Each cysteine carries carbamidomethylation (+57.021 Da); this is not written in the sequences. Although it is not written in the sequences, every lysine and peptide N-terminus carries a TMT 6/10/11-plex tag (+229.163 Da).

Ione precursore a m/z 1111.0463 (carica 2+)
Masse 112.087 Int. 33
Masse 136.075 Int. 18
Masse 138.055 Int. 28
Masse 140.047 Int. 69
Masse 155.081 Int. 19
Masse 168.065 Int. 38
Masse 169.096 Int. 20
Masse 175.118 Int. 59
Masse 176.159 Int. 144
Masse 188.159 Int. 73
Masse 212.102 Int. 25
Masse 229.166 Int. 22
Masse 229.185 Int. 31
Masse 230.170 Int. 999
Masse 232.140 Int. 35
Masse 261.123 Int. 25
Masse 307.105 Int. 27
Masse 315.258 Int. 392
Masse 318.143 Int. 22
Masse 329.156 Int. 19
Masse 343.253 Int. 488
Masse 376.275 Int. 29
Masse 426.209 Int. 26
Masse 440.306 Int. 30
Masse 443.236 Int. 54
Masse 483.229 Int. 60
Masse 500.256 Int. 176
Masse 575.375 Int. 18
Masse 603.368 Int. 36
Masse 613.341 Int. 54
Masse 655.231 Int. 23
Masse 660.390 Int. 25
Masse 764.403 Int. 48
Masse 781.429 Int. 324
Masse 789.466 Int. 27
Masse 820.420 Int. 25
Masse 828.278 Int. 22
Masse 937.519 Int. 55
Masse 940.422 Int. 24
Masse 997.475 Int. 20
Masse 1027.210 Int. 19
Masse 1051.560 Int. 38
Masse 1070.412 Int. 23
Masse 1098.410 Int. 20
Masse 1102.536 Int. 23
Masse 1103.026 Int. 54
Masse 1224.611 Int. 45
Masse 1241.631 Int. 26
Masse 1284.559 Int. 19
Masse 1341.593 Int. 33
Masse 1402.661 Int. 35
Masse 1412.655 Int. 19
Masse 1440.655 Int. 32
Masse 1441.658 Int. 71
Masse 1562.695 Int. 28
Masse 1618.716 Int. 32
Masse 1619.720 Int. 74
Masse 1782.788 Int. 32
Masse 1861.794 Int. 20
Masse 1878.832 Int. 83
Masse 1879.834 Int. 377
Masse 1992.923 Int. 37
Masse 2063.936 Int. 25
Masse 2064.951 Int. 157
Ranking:
  LPYGCCW[Trp->Kynurenin]NGVPAIGPNGR (prob. 0.90)
Mods: oxidation to kynurenine on W7; Molecular formula: C94[13C]4H150N27[15N]O27S2; Mass error: +0.4 ppm; Explained intensity: 70%; Cleavages seen: 15 of 17; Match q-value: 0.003; From protein: ShKT domain-containing protein (NEMVEDRAFT_v1g241766, A7RZH9); Position in protein: 164-181
Fragment assignments:
immonium R-NH3 112.09
immonium Y 136.08
internal GP 155.08
internal PA 169.10
y1 175.12
internal PN 212.10
whole tag 230.17
y2 232.14
internal PY 261.12
a1 315.26
internal PYG 318.14
y3-NH3 329.16
b1 343.25
y4-NH3 426.21
b2 440.31
y4 443.24
y5-NH3 483.23
y5 500.26
a3 575.38
b3 603.37
y6 613.34
b4 660.39
y8-NH3 764.40
y8 781.43
b5 820.42
internal PYGCCW[Trp->Kynurenin] 828.28
y10 937.52
y11 1051.56
precursor-NH3 2+ 1102.54
y12-NH3 1224.61
y12 1241.63
b8 1284.56
b9 1341.59
a10 1412.66
b10 1440.66
y15 1618.72
y17-NH3 1861.79
y17 1878.83

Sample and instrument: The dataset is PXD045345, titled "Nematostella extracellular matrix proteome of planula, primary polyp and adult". The sample was prepared from Nematostella vectensis. The protease used was trypsin. The mass spectrometer used for acquisition was Q Exactive.